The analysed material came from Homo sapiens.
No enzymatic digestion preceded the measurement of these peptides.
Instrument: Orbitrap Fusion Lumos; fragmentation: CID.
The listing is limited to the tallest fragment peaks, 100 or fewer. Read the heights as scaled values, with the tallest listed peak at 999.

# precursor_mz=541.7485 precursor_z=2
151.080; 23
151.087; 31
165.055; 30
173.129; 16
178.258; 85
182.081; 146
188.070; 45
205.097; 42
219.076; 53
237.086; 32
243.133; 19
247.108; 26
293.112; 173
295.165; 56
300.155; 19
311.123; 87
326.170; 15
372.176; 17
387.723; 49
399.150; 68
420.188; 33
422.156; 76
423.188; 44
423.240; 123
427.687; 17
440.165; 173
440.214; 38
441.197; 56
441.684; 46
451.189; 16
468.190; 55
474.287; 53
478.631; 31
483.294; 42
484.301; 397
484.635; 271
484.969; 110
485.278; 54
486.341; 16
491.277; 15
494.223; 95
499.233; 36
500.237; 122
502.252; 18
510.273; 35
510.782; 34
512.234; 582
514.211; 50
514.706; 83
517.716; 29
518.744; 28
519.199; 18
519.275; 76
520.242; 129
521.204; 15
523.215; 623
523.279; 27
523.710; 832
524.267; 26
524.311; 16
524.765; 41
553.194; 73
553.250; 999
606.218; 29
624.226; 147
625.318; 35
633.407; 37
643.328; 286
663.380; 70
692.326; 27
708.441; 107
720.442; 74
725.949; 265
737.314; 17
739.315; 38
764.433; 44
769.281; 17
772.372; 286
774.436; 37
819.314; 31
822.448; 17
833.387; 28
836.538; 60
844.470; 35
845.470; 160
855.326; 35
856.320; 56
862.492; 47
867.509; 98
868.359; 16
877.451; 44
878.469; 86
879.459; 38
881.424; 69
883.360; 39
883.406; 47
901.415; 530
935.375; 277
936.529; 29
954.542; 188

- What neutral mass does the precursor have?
  By the relation M = (m/z − 1.00728) × 2, M is 1081.482 Da.

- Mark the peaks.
  182.08,y1
311.12,y2
440.17,y3
553.25,y4
739.32,y6
868.36,y7
643.33,b6
772.37,b7
901.42,b8
293.11,y2-H2O
422.16,y3-H2O
326.17,b3-H2O
512.23,b5-H2O
625.32,b6-H2O
883.41,b8-H2O
300.16,internal-GEL
372.18,internal-ELE

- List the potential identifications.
  LTEGELEEY (confident)